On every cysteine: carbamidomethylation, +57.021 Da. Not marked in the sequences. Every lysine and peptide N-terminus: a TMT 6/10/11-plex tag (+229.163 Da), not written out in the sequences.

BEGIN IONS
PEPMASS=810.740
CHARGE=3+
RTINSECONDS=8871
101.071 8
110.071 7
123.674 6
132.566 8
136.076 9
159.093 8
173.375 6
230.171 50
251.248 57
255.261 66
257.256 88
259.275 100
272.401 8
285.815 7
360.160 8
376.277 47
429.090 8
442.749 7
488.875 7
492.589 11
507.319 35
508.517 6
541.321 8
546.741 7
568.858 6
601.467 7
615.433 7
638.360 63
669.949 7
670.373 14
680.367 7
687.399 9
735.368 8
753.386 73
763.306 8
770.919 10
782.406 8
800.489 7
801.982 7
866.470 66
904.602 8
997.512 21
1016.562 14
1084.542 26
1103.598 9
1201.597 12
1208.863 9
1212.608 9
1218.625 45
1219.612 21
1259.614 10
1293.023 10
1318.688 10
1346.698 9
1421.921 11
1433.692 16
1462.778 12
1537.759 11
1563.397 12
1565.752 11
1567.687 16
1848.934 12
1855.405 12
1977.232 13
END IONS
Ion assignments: 376.277 (y1) | 507.319 (y2) | 638.360 (y3) | 753.386 (y4) | 866.470 (y5) | 997.512 (y6) | 1084.542 (y7) | 1212.608 (y8) | 687.399 (b4) | 800.489 (b5) | 1016.562 (b7) | 1103.598 (b8) | 1218.625 (b9) | 1346.698 (b10) | 735.368 (y4-18) | 670.373 (b4-17) | 1201.597 (b9-17) | 1318.688 (a10) | 360.160 (internal MLD) | 101.071 (imm Q) | 230.171 (tag ion)
Top candidate: RDSVLSESDQSMLDMMK - 0.99
PTMs: only the fixed ones
Formula: C94[13C]8H174N24[15N]2O35S3
Share of listed intensity explained: 45%
Backbone bonds with an ion: 12 of 16
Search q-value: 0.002
Protein: Short-chain collagen C4-like (MGAL_10B066471, A0A8B6GUH0)
Location: 23-39
Species: Mytilus galloprovincialis
Precursor neutral mass: 2429.198 Da
Residues the ladder does not order: R1-V4, S6-E7

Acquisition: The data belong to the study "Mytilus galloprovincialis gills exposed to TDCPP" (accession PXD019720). The biological material was derived from Mytilus galloprovincialis. Digested with trypsin. Instrument = LTQ Orbitrap Elite.